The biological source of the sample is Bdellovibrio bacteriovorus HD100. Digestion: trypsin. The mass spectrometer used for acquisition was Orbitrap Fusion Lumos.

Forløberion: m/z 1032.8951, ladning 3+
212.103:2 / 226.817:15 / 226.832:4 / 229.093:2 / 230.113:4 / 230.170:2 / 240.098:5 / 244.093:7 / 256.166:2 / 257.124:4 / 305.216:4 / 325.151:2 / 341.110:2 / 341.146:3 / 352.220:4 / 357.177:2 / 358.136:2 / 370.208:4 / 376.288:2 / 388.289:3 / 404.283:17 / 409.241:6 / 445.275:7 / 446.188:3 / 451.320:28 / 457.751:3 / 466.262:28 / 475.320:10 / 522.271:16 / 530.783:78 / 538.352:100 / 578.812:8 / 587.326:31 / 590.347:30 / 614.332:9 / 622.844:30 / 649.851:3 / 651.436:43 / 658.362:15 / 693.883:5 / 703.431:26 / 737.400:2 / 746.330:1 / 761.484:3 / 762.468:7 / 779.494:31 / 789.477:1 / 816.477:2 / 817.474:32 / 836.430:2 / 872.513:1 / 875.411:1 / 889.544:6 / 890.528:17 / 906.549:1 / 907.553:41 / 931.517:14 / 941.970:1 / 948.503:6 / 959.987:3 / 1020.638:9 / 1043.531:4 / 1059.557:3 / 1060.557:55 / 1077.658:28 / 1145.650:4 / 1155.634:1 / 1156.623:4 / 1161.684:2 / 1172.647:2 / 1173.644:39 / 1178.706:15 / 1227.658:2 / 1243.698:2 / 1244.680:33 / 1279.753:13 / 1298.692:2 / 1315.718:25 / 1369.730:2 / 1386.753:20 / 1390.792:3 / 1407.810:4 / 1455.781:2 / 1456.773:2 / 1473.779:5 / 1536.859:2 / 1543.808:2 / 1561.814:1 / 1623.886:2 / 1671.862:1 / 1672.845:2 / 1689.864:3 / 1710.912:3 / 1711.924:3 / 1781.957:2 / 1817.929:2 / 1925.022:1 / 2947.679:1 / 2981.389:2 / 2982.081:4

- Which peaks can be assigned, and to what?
  y1 +K[TMTpro] 451.320, y2 +S 538.352, y3 +I 651.436, y4 +Q 779.494, y5 +Q 907.553, y6 +I 1020.638, y7 +G 1077.658, y8 +T 1178.706, y9 +T 1279.753, y10 +Q 1407.810, y11 +E 1536.859, y12 +S 1623.886, y13 +S 1710.912, y14 +A 1781.957, b1 +[TMTpro]-V 404.283, b2 +A 475.320, b3 +D 590.347, b4 +L 703.431, b5 +N 817.474, b6 +N 931.517, b7 +E 1060.557, b8 +I 1173.644, b9 +A 1244.680, b10 +A 1315.718, b11 +A 1386.753, b12 +S 1473.779, b14 +SE 1689.864, b15 +Q 1817.929, y4-H2O 761.484, y4-NH3 762.468, y5-H2O 889.544, y5-NH3 890.528, y5-H2O++ 445.275, y8-NH3 1161.684, y10-NH3 1390.792, b7-NH3 1043.531, b8-H2O 1155.634, b8-NH3 1156.623, b9-NH3 1227.658, b10-NH3 1298.692, b11-NH3 1369.730, b12-H2O 1455.781, b14-H2O 1671.862, b14-NH3 1672.845, a1 376.288, a5 789.477, a8 1145.650, int QT-H2O 212.103, int NN 229.093, int QT 230.113, int NE 244.093, int IAA 256.166, int QQ 257.124, int NEI 357.177, int NNE 358.136, int IQQ 370.208, int SEQT 446.188, cleaved tag 305.216, b12-H2O 13C 1456.773, y13 13C 1711.924

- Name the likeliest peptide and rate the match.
  [TMTpro]-VADLNNEIAAASSEQTTGIQQISK[TMTpro], secure, 99%

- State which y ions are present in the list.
  y1, y2, y3, y4, y5, y6, y7, y8, y9, y10, y11, y12, y13 and y14.

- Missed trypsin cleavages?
  Missed cleavages: none.

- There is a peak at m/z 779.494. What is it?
  The ion y4 accounts for m/z 779.494: the last 4 residues (QISK), charge 1+.

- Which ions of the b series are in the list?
  b1, b2, b3, b4, b5, b6, b7, b8, b9, b10, b11, b12, b14 and b15.